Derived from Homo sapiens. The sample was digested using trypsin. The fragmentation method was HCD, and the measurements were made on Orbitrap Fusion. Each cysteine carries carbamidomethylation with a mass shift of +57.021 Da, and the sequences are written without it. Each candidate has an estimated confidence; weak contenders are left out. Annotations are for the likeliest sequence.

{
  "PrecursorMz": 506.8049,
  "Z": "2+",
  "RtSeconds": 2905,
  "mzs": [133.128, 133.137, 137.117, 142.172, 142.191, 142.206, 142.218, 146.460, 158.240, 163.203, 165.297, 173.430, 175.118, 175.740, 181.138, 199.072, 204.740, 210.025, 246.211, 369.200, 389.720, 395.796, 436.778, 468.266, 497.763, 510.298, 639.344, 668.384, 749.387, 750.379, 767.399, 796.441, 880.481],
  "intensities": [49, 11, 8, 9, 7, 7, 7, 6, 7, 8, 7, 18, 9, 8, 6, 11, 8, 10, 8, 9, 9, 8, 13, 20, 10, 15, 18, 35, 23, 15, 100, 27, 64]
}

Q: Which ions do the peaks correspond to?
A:
y1 +R[Label:13C(6)]	181.14
y4 +ESL	510.30
y5 +E	639.34
y6 +Q	767.40
y7 +I	880.48
b2 +K[Label:2H(4)]I	246.21
y6-H2O	749.39
y6-NH3	750.38

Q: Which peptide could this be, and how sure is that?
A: K[Label:2H(4)]IQEESLR[Label:13C(6)]
Confidence in the match: 99%